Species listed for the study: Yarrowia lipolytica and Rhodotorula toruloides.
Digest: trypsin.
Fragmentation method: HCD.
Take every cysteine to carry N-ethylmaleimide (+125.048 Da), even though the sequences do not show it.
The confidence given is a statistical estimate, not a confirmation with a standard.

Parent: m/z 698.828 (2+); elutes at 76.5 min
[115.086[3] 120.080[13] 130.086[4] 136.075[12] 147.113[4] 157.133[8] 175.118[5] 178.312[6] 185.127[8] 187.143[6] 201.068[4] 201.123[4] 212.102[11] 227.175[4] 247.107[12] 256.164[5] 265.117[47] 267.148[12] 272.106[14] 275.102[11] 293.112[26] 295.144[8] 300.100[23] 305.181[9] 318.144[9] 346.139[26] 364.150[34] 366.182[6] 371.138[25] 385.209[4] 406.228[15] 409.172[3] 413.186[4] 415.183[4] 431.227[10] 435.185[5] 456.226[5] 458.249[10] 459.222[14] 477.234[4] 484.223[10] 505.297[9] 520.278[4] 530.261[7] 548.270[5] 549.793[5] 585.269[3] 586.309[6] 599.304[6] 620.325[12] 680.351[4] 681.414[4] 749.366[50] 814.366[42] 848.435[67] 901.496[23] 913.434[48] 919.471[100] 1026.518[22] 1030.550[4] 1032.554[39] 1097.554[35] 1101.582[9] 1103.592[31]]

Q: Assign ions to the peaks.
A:
175.118,y1
458.249,y3
586.309,y4
814.366,y5
913.434,y6
1026.518,y7
1097.554,y8
300.100,b2
371.138,b3
484.223,b4
272.106,a2
456.226,a4
413.186,CAL internal

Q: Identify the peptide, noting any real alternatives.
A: ACALVCQPWR
ID confidence: very high
Other possibilities: none in contention

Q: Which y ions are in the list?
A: y1, y3, y4, y5, y6, y7 and y8.

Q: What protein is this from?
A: Uncharacterized protein (FGENESH: predicted gene_8.125, A0A0K3CFC6, Rhodotorula toruloides), residues 37 to 46; number of other genes with the same peptide: 2.